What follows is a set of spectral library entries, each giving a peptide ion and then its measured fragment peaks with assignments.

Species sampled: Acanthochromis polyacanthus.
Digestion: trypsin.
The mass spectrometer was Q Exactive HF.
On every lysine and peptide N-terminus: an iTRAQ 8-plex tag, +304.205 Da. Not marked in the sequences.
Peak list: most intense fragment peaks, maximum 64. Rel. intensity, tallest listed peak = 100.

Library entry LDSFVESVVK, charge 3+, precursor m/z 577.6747
102.055	18% [E immonium]
129.102	7%
132.084	7%
133.086	10%
136.075	21%
139.086	14%
141.092	5%
141.103	13%
143.100	26%
145.110	24%
147.108	20%
149.116	16%
157.097	9%
159.091	6%
159.115	10%
160.088	8%
161.110	15%
162.094	5%
163.097	8%
165.117	7%
166.102	8%
175.119	8%
181.061	10%
199.070	11%
201.123	3% [internal VE-CO]
201.183	77%
203.183	15%
205.190	24%
215.120	3%
219.194	52%
221.194	15%
223.201	20%
229.118	8% [internal VE]
233.131	6%
298.139	15%
305.210	23% [cleaved tag]
322.239	3%
404.277	6%
418.294	30% [b1]
420.237	12%
450.314	5%
451.315	100% [y1]
452.328	13%
461.297	3%
489.259	5%
508.335	3%
533.320	23% [b2]
549.381	5%
550.383	82% [y2]
602.341	19% [b3-H2O]
620.354	37% [b3]
649.450	7% [y3]
682.317	5%
736.477	7% [y4]
739.423	11% [a4]
749.408	16% [b4-H2O]
766.420	3%
767.421	57% [b4]
849.483	7%
865.510	6%
866.489	22% [b5]
995.530	8% [b6]
1064.550	22% [b7-H2O]
1082.558	5% [b7]
Assignment confidence: 0.99

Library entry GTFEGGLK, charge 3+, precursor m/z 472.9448
101.071	6%
102.055	27% [E immonium]
104.053	5%
129.102	7%
131.084	6%
136.076	31%
139.086	16%
141.092	17%
141.104	15%
143.100	30%
143.118	9%
145.090	9%
145.110	25%
147.108	24%
149.117	15%
157.096	5%
160.087	14%
161.111	14%
162.094	6%
163.100	26%
165.118	11%
166.101	7%
175.087	10%
175.119	7%
186.087	6%
188.110	6%
191.108	11%
201.183	75%
203.184	14%
205.190	24%
215.120	6%
219.193	53%
221.194	10%
223.201	17%
270.159	5%
277.118	7%
305.210	24% [cleaved tag]
322.237	5%
362.228	18% [b1]
388.242	18%
406.256	19%
418.292	8%
419.251	7%
445.266	21% [b2-H2O]
450.314	6%
451.316	100% [y1]
463.279	25% [b2]
477.297	7%
505.326	7%
508.337	11%
553.325	10%
562.345	5%
564.399	5% [y2]
582.352	6% [a3]
592.328	5%
610.347	15% [b3]
614.380	10%
621.423	5% [y3]
623.367	6%
678.442	10% [y4]
690.404	10%
739.382	5% [b4]
754.487	9%
853.430	12% [b6]
Assignment confidence: 0.90

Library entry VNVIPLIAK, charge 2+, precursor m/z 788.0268
136.076	9%
139.087	19%
141.093	9%
141.102	20%
143.100	39%
145.100	5%
145.110	34%
147.108	34%
149.117	20%
157.097	9%
159.104	5%
160.088	5%
161.111	20%
162.094	5%
165.118	10%
175.119	22%
183.149	6%
188.110	10%
201.183	100%
203.184	17%
205.190	33%
211.144	11%
214.118	5%
219.194	64%
221.194	11%
223.201	21%
257.093	5%
304.270	4%
305.210	36% [cleaved tag]
319.188	4%
324.228	7% [internal IPL]
369.188	8%
374.213	10%
376.289	11% [a1]
395.266	4% [internal PLIA]
399.207	4%
404.279	62% [b1]
418.297	17%
419.251	16%
420.241	6%
451.316	54% [y1]
514.306	4%
518.322	47% [b2]
522.353	26% [y2]
532.340	5%
541.372	4%
589.396	20% [a3]
617.390	75% [b3]
627.395	6%
635.439	10% [y3]
702.482	6% [a4]
730.475	63% [b4]
845.575	57% [y5]
940.614	9% [b6]
958.660	8% [y6]
1045.462	7%
1053.694	5% [b7]
1158.542	7%
1171.780	7% [y8]
1172.753	5%
1204.629	6%
1270.885	12%
1271.834	8%
1272.572	15%
Assignment confidence: 0.99

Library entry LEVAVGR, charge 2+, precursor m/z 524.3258
112.088	15% [R-NH3 immonium]
139.087	13%
141.092	3%
141.103	5%
143.100	20%
145.110	26%
147.108	13%
149.116	16%
157.096	3% [internal VG]
158.093	23% [y1-NH3]
161.111	10%
165.118	4%
175.119	61% [y1]
201.183	50%
203.184	4%
205.190	22%
212.681	5%
212.700	4%
215.115	20% [y2-NH3]
219.193	27%
221.193	4%
223.201	11%
232.140	6% [y2]
243.135	4%
286.153	5%
304.227	5%
305.211	15% [cleaved tag]
314.182	5% [y3-NH3]
331.210	5% [y3]
342.204	4%
390.298	6% [a1]
402.245	14% [y4]
413.238	5%
418.294	37% [b1]
451.316	3%
501.314	26% [y5]
515.331	25% [p-H2O^2+]
533.323	7%
547.336	21% [b2]
612.351	4% [y6-H2O]
630.358	43% [y6]
646.410	23% [b3]
717.441	19% [b4]
743.441	100%
829.466	6%
881.516	4%
885.533	16%
899.526	16%
903.547	25%
905.548	6%
907.556	6%
Assignment confidence: 0.99

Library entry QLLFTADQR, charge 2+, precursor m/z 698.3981
101.072	2% [Q immonium]
112.087	2% [R-NH3 immonium]
139.086	7%
141.103	2%
143.100	10%
145.110	9%
147.108	3%
149.116	5%
157.109	2% [y1-H2O]
158.092	2% [y1-NH3]
161.110	5%
175.119	19% [y1]
201.183	18%
205.190	8%
212.923	2%
219.194	8%
223.200	2%
267.156	1%
268.140	1%
269.123	1%
285.166	5% [y2-H2O]
286.151	8% [y2-NH3]
288.202	2%
303.177	100% [y2]
304.274	4%
305.209	2%
328.168	3%
384.150	2%
401.179	1% [y3-NH3]
405.276	4% [a1]
418.203	2% [y3]
433.268	29% [b1]
489.239	2% [y4]
518.359	2% [a2]
546.349	10% [b2]
547.360	2%
590.285	2% [y5]
659.435	7% [b3]
737.355	7% [y6]
778.509	1% [a4]
806.507	2% [b4]
850.444	8% [y7]
963.526	9% [y8]
1074.557	6%
1091.580	17%
1093.621	8% [b7]
1247.674	2%
1251.703	3%
1252.676	1%
Assignment confidence: 0.99

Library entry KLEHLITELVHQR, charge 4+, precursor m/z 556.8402
101.071	5% [Q immonium]
102.055	4% [E immonium]
104.053	2%
110.072	100% [H immonium]
129.102	2%
136.076	12%
139.087	12%
141.092	2%
141.104	8%
143.100	18%
145.110	16%
147.108	11%
149.117	9%
153.109	5%
157.097	4%
159.091	5%
159.104	4%
160.088	7%
161.111	8%
162.094	5%
163.098	6%
165.118	5%
166.101	4%
175.119	20% [y1]
197.128	2%
199.180	4%
201.183	45%
203.183	8%
205.190	17%
219.194	37%
221.195	6%
223.201	12%
231.097	5%
233.164	4%
244.092	5%
251.150	2%
266.125	2%
267.108	2%
303.176	8% [y2]
305.210	14% [cleaved tag]
323.220	8%
369.256	2% [b1^2+]
380.196	5%
418.295	5%
423.208	6% [y3-NH3]
425.802	4% [b2^2+]
437.264	6%
440.225	14%
451.316	50%
486.799	4%
490.322	16% [b3^2+]
539.304	18% [y4]
544.314	8%
544.851	5%
558.851	14% [b4^2+]
564.401	19%
608.340	5%
652.387	16% [y5]
675.428	2%
722.395	8%
757.919	2%
781.431	10% [y6]
882.481	36% [y7]
995.557	16% [y8]
Assignment confidence: 0.99